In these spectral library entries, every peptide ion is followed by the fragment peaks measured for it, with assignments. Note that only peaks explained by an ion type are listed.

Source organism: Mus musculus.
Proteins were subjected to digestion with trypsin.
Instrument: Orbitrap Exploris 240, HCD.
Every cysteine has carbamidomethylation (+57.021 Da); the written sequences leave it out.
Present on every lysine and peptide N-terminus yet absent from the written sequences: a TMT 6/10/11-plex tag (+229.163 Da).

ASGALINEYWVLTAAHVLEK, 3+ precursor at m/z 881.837
110.071=68% (imm(H));
136.076=79% (imm(Y));
159.091=100% (imm(W));
197.128=8% (int LT-H2O);
209.103=7% (int AH);
209.140=10% (int HV-CO);
215.139=10% (int LT);
228.134=9% (int IN);
230.170=67% (whole tag);
237.135=11% (int HV);
244.092=19% (int NE);
280.140=7% (int AAH);
376.275=58% (y(1));
381.188=7% (int TAAH);
427.767=9% (y(5)++);
445.261=7% (b(3));
505.318=34% (y(2));
516.297=14% (b(4));
618.402=71% (y(3));
629.380=48% (b(5));
717.470=47% (y(4));
742.466=47% (b(6));
854.530=28% (y(5));
856.511=14% (b(7));
925.566=17% (y(6));
985.551=65% (b(8));
996.604=15% (y(7));
1097.650=22% (y(8));
1120.617=10% (a(9));
1148.612=61% (b(9));
1210.734=14% (y(9));
1306.691=14% (a(10));
1309.804=8% (y(10));
1334.695=8% (b(10));
1433.767=10% (b(11))
Certainty: very strong

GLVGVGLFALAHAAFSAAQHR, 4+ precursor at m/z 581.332
110.071=44% (imm(H));
120.080=88% (imm(F));
175.119=36% (y(1));
185.128=9% (int AL);
209.103=19% (int AH);
230.169=13% (whole tag);
400.274=23% (b(2));
499.343=17% (b(3));
511.271=15% (y(4));
548.274=17% (y(10)++);
556.364=100% (b(4));
583.795=12% (y(11)++);
627.439=15% (a(5));
655.432=15% (b(5));
669.341=19% (y(6));
712.452=54% (b(6));
816.409=24% (y(7));
825.538=27% (b(7));
887.442=40% (y(8));
958.481=58% (y(9));
1095.538=12% (y(10));
1166.584=13% (y(11));
1167.582=14% (y(11) isotope)
Certainty: very strong